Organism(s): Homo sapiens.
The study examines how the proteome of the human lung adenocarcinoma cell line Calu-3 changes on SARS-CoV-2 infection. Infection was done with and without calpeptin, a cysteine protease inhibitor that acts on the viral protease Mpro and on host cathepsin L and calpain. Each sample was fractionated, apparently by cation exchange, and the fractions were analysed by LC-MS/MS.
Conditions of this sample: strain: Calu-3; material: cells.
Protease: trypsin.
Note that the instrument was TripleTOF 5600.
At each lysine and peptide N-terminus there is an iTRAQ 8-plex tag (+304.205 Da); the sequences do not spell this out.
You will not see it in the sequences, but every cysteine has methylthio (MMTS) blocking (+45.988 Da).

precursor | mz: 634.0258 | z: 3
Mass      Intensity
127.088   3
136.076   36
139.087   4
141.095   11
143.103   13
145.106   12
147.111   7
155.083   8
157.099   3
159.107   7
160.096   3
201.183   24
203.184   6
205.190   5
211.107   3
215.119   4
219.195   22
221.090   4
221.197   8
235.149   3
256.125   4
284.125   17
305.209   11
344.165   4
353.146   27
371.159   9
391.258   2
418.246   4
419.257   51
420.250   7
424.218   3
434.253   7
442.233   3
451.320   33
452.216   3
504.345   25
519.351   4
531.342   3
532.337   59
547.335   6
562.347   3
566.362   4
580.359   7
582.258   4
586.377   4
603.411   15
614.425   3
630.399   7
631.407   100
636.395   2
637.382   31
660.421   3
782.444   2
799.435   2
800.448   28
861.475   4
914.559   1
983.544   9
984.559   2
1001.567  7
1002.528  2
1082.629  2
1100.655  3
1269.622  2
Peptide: NLVPGESVYGEK
Reliability: 99%
Modified residues: only the fixed ones; Formula: C71[13C]14H138N20[15N]2O26; Precursor error: -0.4 ppm; Cleavages seen: 8 of 11; Species: Homo sapiens; Neutral mass: 1899.056 Da; Residues the ladder does not order: P4-S7
Assignments:
451.320,y1
580.359,y2
637.382,y3
800.448,y4
419.257,b1
532.337,b2
631.407,b3
1001.567,b7
562.347,y2-18
782.444,y4-18
983.544,b7-18
1082.629,b8-18
391.258,a1
504.345,a2
603.411,a3
127.088,PG-28 internal
155.083,PG internal
221.090,YG internal
284.125,PGE internal
371.159,PGES internal
136.076,imm Y